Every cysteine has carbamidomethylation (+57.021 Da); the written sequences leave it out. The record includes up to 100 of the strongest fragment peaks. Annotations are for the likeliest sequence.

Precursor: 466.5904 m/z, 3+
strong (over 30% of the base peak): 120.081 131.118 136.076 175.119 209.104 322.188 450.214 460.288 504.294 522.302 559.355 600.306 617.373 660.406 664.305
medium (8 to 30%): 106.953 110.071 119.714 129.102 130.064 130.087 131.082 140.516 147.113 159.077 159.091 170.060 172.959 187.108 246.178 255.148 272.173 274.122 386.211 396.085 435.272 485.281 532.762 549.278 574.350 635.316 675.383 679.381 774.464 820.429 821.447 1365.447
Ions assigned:
  175.12 y1 +R
  450.21 y3 +M(ox)Q
  549.28 y4 +V
  664.31 y5 +D
  209.10 b2 +AH
  322.19 b3 +L
  435.27 b4 +L
  522.30 b5 +S
  485.28 y4-64
  600.31 y5-64
  504.29 b5-18
  617.37 b6-18
  110.07 imm H
Match: AHLLSLVDVM(ox)QR
Probability correct: 0.99
Modifications: oxidation on M10 | Molecular formula: C60H104N18O18S | Theoretical neutral mass: 1396.7497 Da | Precursor mass error: -0.2 ppm | Cleavages seen: 8 of 11 | Taxon: Homo sapiens | Measured neutral mass: 1396.749 Da | Order not shown by the fragments: A1-H2, L6-V7, M10-Q11

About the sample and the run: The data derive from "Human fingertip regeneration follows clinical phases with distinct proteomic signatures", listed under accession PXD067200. The sample analysed here came from Homo sapiens. Human fingertip amputations were treated with a silicone finger cap with a reservoir from which wound fluid was collected at regular intervals during regeneration. Wound fluid proteomes were profiled by gel-based LC-MS/MS to characterize four clinically defined regeneration phases (coagulation, hypergranulation, proliferation, epithelialization). Each wound fluid sample was separated on a gel and cut into several regions that were measured separately. The sample: material: wound fluid; clinical group: fingertip amputation wound; treatment: silicone finger cap. Protein digestion was performed with trypsin. The spectra were recorded on Q Exactive HF.